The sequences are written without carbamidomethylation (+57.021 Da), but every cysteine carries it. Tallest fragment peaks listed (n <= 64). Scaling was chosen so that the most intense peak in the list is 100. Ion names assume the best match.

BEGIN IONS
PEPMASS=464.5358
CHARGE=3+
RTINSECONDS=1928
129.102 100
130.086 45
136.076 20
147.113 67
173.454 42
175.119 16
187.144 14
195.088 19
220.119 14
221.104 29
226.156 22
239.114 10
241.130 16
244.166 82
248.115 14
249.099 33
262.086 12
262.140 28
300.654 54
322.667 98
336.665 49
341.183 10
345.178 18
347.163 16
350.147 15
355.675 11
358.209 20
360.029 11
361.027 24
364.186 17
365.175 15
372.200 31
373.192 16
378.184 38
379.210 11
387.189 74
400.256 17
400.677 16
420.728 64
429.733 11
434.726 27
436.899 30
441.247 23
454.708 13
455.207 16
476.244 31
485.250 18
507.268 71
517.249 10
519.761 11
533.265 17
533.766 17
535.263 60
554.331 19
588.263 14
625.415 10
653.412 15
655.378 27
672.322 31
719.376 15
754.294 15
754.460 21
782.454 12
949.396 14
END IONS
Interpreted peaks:
y1-H2O 129.10
y1-NH3 130.09
y1 147.11
y2 262.14
b3 379.21
y8-CH4SO 949.40
Sequence: IQHTM[Oxidation]EENMDK - 75%; or IQHTMEENM[Oxidation]DK - 15%
Same sequence; the site is what is uncertain.
Source protein: Pyruvate synthase (nifJ, D5RD18)
Protein's organism: Fusobacterium nucleatum
Observed mass: 1390.586 Da
Likely co-fragmented peptide: TRNYHTLM[Oxidation]NPK, charge 3, m/z 464.24; its peaks: y2 244.17, y3 358.21, b3 372.20, b4 535.26, b5 672.32, y6 719.38

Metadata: Source organism: Fusobacterium nucleatum subsp. nucleatum ATCC 23726. Sample details: strain: ATCC 23726; material: cells; genome: NZ_CP028109.1. Digestion was done with trypsin. Setup: Orbitrap Fusion, HCD.